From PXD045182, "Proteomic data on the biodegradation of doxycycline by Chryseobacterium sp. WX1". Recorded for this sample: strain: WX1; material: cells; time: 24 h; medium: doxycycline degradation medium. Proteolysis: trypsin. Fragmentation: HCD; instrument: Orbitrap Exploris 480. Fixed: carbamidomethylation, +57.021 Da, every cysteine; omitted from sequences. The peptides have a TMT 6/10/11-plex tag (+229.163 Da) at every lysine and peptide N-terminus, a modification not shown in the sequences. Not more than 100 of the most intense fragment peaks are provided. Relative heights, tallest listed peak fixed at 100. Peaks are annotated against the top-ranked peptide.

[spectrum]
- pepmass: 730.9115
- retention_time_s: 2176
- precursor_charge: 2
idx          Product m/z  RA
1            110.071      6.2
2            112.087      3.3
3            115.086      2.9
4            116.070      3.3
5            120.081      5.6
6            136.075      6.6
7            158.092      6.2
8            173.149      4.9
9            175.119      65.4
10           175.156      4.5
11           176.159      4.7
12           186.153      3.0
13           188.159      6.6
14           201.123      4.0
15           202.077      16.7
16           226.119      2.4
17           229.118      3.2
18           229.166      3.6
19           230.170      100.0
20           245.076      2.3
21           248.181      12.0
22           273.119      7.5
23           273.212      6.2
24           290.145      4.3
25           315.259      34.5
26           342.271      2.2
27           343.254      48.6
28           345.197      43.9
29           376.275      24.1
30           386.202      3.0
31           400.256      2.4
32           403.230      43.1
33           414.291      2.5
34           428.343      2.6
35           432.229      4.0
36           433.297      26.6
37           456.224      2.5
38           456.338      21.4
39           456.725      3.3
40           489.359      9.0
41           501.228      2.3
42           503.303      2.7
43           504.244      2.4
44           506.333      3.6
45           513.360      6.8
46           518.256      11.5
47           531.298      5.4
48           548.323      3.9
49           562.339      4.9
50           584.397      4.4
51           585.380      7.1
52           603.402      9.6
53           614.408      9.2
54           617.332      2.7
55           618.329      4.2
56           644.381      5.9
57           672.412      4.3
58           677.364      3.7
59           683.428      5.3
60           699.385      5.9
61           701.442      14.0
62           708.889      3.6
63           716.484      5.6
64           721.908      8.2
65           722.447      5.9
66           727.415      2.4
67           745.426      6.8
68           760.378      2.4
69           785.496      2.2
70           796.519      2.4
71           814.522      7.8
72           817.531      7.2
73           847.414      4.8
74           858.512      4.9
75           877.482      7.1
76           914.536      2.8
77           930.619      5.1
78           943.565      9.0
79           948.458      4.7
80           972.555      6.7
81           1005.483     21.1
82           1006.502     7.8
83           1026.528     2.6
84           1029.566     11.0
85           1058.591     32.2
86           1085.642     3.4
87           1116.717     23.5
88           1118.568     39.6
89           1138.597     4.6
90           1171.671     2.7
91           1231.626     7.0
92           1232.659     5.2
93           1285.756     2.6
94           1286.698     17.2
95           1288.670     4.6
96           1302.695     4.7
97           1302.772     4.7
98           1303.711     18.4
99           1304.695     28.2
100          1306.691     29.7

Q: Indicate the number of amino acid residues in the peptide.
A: 11 residues in total.

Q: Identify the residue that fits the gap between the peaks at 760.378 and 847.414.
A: Gap 87.036: serine (S), residue mass 87.032.

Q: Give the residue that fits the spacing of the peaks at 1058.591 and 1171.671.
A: Difference 113.080, in line with leucine or isoleucine (L/I) (residue mass 113.084).

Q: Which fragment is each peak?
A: y1 +R = 175.119, y2 +D = 290.145, y3 +L = 403.230, y4 +D = 518.256, y6 +LE = 760.378, y7 +S = 847.414, y8 +T = 948.458, y9 +G = 1005.483, y10 +L = 1118.568, b1 +I = 343.254, b2 +L = 456.338, b3 +G = 513.360, b4 +T = 614.408, b5 +S = 701.442, b6 +L = 814.522, b7 +E = 943.565, b8 +D = 1058.591, b9 +L = 1171.671, b10 +D = 1286.698, y1-NH3 = 158.092, y2-NH3 = 273.119, y3-NH3 = 386.202, y4-NH3 = 501.228, b5-H2O = 683.428, b6-H2O = 796.519, a1 = 315.259, a2 = 428.343, p-H2O^2 = 721.908, internal SL = 201.123, internal DL = 229.118, internal ED = 245.076, R-NH3 immonium = 112.087, whole tag = 230.170

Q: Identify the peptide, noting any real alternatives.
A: ILGTSLEDLDR, confident

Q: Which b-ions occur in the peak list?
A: b1, b2, b3, b4, b5, b6, b7, b8, b9 and b10.